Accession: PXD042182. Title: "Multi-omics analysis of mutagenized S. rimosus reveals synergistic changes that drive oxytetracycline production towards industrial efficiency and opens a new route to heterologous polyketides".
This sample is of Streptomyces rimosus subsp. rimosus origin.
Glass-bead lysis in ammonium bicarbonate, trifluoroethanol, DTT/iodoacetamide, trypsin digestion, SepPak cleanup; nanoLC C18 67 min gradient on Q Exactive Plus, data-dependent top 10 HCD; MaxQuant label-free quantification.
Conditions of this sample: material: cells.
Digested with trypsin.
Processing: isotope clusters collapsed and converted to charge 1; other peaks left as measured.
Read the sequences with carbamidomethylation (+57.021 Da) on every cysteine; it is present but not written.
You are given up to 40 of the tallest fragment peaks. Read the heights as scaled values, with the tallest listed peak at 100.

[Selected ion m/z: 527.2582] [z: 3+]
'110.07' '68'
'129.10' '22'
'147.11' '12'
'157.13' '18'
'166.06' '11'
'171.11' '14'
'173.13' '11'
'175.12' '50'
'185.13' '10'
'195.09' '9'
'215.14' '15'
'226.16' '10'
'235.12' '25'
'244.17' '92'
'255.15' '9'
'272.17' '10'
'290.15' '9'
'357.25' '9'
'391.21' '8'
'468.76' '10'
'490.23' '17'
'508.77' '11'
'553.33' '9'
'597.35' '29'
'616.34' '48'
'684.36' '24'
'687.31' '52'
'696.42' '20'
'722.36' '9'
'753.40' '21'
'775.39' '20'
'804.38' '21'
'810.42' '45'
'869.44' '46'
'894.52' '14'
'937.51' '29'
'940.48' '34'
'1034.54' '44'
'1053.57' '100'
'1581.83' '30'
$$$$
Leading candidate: PHYIHQSNLAEDR (confidence 85%)
Mods: none | Chemical formula: C68H102N22O22 | Monoisotopic mass: 1578.7539 Da | Precursor mass error: -0.7 ppm | Explained intensity: 18% | Protein: Secreted protein (SRIMR7_30095, A0ABY3Z7W2) | Protein positions: 583-595 | Observed mass: 1578.753 Da
Interpreted peaks: y1 = 175.12, y2 = 290.15, y4 = 490.23, y7 = 804.38, b2 = 235.12, imm(H) = 110.07